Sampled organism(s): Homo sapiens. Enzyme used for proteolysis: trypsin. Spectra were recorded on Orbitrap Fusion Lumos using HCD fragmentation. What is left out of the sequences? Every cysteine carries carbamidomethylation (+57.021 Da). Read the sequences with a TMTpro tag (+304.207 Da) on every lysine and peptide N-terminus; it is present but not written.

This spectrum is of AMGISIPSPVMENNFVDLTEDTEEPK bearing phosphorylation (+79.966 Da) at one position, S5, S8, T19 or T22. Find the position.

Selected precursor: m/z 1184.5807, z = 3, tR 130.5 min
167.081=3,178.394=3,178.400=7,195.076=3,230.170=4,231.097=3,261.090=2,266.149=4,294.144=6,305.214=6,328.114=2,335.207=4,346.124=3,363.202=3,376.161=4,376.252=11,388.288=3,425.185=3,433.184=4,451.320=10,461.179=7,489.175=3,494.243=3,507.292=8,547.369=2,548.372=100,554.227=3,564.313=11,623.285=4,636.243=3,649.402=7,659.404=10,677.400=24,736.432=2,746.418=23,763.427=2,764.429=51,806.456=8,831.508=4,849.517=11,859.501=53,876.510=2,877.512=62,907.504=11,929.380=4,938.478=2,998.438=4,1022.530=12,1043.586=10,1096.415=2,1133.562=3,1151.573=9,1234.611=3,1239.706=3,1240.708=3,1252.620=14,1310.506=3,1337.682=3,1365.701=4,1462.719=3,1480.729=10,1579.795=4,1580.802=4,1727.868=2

Site = S8; peptide = AMGISIPS[+79.9663]PVMENNFVDLTEDTEEPK. The ion evidence from b5 at 764.429 and b6 at 877.512 matches a modified S8 and not a modification on S5. Modification at S8 explains y8 at 1252.620, y9 at 1365.701 and y10 at 1480.729; modification at T19 does not. y5 at 907.504, y6 at 1022.530 and y8 at 1252.620 can be explained by S8 but not by T22.

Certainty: 99%
Marked peaks: 548.372 = y2, 877.512 = b6, 859.501 = b6-H2O, 764.429 = b5, 677.400 = b4, 746.418 = b5-H2O, 1252.620 = y8, 1022.530 = y6, 849.517 = a6, 376.252 = b1, 564.313 = b3, 907.504 = y5, 1480.729 = y10, 451.320 = y1, 659.404 = y3-H2O, 1043.586 = b8-H3PO4, 1151.573 = y7, 806.456 = y4, 507.292 = b2, 461.179 = internal PS[+79.9663]PV, 649.402 = a4, 305.214 = tag ion, 1580.802 = y11 13C, 1365.701 = y9, 376.161 = internal NNF, 1579.795 = y11, 1240.708 = b10-H3PO4 13C, 1239.706 = b10-H3PO4, 1133.562 = y7-H2O, 1462.719 = y10-H2O, 231.097 = internal TE, 1234.611 = y8-H2O, 489.175 = internal MENN, 1337.682 = b10, 346.124 = internal TED, 736.432 = a5, 261.090 = internal ME, 328.114 = internal TED-H2O, 1727.868 = b14-H3PO4